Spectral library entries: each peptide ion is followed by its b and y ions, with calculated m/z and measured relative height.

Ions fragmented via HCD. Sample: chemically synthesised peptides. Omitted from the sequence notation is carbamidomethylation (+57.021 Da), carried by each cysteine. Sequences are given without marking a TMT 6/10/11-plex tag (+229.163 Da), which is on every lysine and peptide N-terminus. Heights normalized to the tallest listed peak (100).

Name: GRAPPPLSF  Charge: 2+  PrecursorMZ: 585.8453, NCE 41
166.086 20 y1
253.118 13 y2
287.192 2 b1
306.195 20 b4^2
354.721 100 b5^2
403.248 83 b6^2
443.293 20 b2
459.790 18 b7^2
463.255 5 y4
503.306 8 b8^2
514.330 8 b3
560.308 27 y5
657.361 16 y6
805.488 3 b6
918.572 4 b7

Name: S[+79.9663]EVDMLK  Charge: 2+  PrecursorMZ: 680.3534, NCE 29
376.276 74 y1
397.169 39 b1
489.360 27 y2
526.211 12 b2
620.400 100 y3
625.280 22 b3
735.427 35 y4
740.307 40 b4
834.496 22 y5
871.347 10 b5
963.538 27 y6
984.431 10 b6

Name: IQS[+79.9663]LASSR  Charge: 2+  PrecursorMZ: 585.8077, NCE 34
175.119 100 y1
262.151 30 y2
343.254 92 b1
349.183 55 y3
420.220 39 y4
471.313 45 b2
533.304 92 y5
700.303 3 y6
751.395 4 b4
822.432 14 b5

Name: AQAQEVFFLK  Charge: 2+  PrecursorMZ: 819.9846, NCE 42
301.207 89 b1
376.276 100 y1
429.266 93 b2
489.360 41 y2
500.303 43 b3
628.362 54 b4
636.428 35 y3
757.404 93 b5
783.497 31 y4
856.473 42 b6
882.565 11 y5
1003.541 22 b7
1011.608 4 y6
1139.666 4 y7
1150.609 10 b8
1210.703 4 y8

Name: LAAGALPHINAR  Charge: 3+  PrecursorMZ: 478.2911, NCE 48
175.119 23 y1
246.156 7 y2
305.675 15 y5^2
343.254 37 b1
354.201 1 y6^2
360.199 19 y3
414.291 42 b2
473.283 35 y4
485.328 44 b3
542.350 100 b4
610.342 15 y5
613.387 31 b5
707.395 12 y6
726.471 4 b6

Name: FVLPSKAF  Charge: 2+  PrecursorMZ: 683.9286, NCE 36
377.239 64 b1
389.737 2 y5^2
476.307 84 b2
565.871 24 b6^2
589.391 75 b3
594.381 8 y3
601.389 17 b7^2
681.413 6 y4
686.444 1 b4
773.476 3 b5
778.466 100 y5
891.550 28 y6
990.619 18 y7

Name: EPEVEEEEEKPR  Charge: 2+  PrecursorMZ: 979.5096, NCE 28
175.119 5 y1
272.172 12 y2
359.213 100 b1
585.308 13 b3
629.430 21 y3
684.377 10 b4
758.472 17 y4
800.407 71 y11^2
813.419 10 b5
843.927 6 b10^2
887.515 8 y5
942.462 13 b6
1016.557 6 y6
1071.504 8 b7
1145.600 8 y7
1200.547 7 b8
1274.643 5 y8
1329.589 12 b9
1373.711 9 y9
1599.806 51 y11

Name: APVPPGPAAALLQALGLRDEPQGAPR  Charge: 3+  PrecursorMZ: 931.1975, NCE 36
175.119 4 y1
272.172 7 y2
301.207 80 b1
343.209 2 y3
398.260 18 b2
400.230 3 y4
497.328 69 b3
594.381 3 b4
598.313 2 y11^2
625.342 33 y6
654.855 1 y12^2
690.373 2 y13^2
748.456 6 b6
754.384 29 y7
810.944 3 y15^2
867.487 4 y16^2
869.411 4 y8
903.005 5 y17^2
916.545 3 b8
938.524 4 y18^2
974.042 2 y19^2
987.582 3 b9
1019.604 10 b19^2
1022.569 7 y20^2
1051.079 13 y21^2
1058.620 3 b10
1084.125 7 b20^2
1099.606 23 y22^2
1148.132 100 y23^2
1171.704 2 b11
1196.681 1 b22^2
1197.666 5 y24^2
1225.192 2 b23^2
1246.193 70 y25^2
1260.710 3 b24^2
1284.788 1 b12
1308.702 2 y12
1309.237 3 b25^2

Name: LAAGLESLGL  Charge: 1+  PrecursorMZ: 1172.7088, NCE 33
189.123 1 y2
302.207 2 y3
343.254 61 b1
389.239 1 y4
414.291 75 b2
485.328 65 b3
542.350 72 b4
655.434 67 b5
759.425 1 y8
784.477 100 b6
830.462 2 y9
871.509 91 b7
984.593 36 b8
1041.614 26 b9

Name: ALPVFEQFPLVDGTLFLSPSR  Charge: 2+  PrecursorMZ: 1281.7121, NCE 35
175.119 3 y1
301.207 48 b1
359.204 5 y3
414.291 65 b2
446.236 5 y4
511.344 6 b3
559.320 5 y5
610.413 17 b4
706.388 6 y6
757.481 11 b5
886.524 18 b6
920.520 2 y8
977.541 100 y9
1014.582 21 b7
1092.568 41 y10
1161.651 28 b8
1191.637 6 y11
1304.721 4 y12
1371.787 4 b10
1401.774 42 y13
1470.856 7 b11
1548.842 10 y14
1585.883 10 b12
1676.901 6 y15
1805.943 5 y16
1953.012 6 y17

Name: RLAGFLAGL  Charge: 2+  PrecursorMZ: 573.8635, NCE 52
132.102 100 y1
189.123 77 y2
260.160 6 y3
314.211 64 b4^2
373.245 7 y4
386.271 49 b1
387.745 38 b5^2
444.287 12 b6^2
499.355 6 b2
570.393 17 b3
627.414 80 b4
774.482 47 b5
887.566 5 b6

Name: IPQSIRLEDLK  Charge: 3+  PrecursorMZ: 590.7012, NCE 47
343.254 100 b1
376.276 39 y1
440.307 3 b2
462.795 5 b6^2
489.360 60 y2
568.366 22 b3
583.858 3 b8^2
601.869 3 y8^2
604.387 17 y3
641.372 14 b9^2
655.398 25 b4
665.898 2 y9^2
697.914 2 b10^2
714.425 32 y10^2
733.429 16 y4
768.482 4 b5
846.513 14 y5
1427.842 2 y10

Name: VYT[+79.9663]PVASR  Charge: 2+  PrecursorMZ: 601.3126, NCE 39
175.119 45 y1
262.151 12 y2
329.239 46 b1
333.188 17 y3
432.257 4 y4
492.302 17 b2
529.309 100 y5